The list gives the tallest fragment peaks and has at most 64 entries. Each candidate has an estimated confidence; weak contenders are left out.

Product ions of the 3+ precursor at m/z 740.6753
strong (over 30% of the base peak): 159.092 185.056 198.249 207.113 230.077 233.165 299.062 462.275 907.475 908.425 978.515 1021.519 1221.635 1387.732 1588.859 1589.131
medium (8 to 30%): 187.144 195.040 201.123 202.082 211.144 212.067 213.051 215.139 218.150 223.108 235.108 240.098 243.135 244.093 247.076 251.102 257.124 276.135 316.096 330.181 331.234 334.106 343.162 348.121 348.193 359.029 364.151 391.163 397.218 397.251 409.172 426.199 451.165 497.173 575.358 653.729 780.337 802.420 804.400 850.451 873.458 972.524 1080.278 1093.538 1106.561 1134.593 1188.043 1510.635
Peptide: MDSYVDQFQQAGGSMIMLAK
Estimated probability: 99%
PTMs: none; Monoisotopic mass: 2219.0061 Da; Precursor error: -0.9 ppm; Matched intensity: 26%; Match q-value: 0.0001; Residues the ladder does not order: M1-D2, V5-Q9, S14-M15, A19-K20
Interpreted peaks: 907.475 is y9 | 978.515 is y10 | 462.275 is y4 | 202.082 is internal GGS | 334.106 is b3 | 247.076 is b2 | 343.162 is internal VDQ | 331.234 is y3 | 201.123 is y2-NH3 | 850.451 is y8 | 1106.561 is y11 | 218.150 is y2 | 397.218 is y7++ | 391.163 is internal DQF | 316.096 is b3-H2O | 497.173 is b4 | 575.358 is y5 | 257.124 is internal QAG

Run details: The sample derives from Schistosoma mansoni. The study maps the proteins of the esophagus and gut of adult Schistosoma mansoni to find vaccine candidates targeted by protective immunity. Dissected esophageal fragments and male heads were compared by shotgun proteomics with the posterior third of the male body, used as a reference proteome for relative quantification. Sample details: material: esophageal fragment; time: adult, 45 days after mouse infection. The peptides come from proteins digested with trypsin.